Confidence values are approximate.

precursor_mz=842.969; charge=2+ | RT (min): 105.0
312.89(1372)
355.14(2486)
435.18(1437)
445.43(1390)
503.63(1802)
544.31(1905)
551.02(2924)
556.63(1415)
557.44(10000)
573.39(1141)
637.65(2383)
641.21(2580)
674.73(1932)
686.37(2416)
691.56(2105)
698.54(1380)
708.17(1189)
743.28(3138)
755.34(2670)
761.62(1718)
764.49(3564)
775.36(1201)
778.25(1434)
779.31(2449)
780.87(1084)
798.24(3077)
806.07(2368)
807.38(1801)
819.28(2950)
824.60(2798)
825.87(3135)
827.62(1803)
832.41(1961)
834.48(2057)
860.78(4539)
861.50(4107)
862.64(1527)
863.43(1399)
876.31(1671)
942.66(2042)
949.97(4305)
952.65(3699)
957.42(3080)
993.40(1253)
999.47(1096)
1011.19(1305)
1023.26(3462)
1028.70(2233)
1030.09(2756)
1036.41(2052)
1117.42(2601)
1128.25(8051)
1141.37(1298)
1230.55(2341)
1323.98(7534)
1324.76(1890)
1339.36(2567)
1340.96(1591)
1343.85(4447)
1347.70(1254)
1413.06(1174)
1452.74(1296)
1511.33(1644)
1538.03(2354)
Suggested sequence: NAGVLLSGMVGEPVTIK
Est. probability: 0.99
Mods: none
Monoisotopic mass: 1683.9229 Da
Bond coverage: 6 of 16
Measured neutral mass: 1683.923 Da
Peak identities:
- 557.44: y5
- 1128.25: b12
- 1343.85: y13
- 743.28: y7
- 1117.42: y11
- 686.37: y6
- 1230.55: y12
- 999.47: b11

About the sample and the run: Biological source: Eubacterium maltosivorans. The sample: material: cells; time: late exponential phase. Peptides were generated by digestion with trypsin. Recorded with CID fragmentation (instrument: LTQ Orbitrap). Fragment tolerance: 0.5 m/z.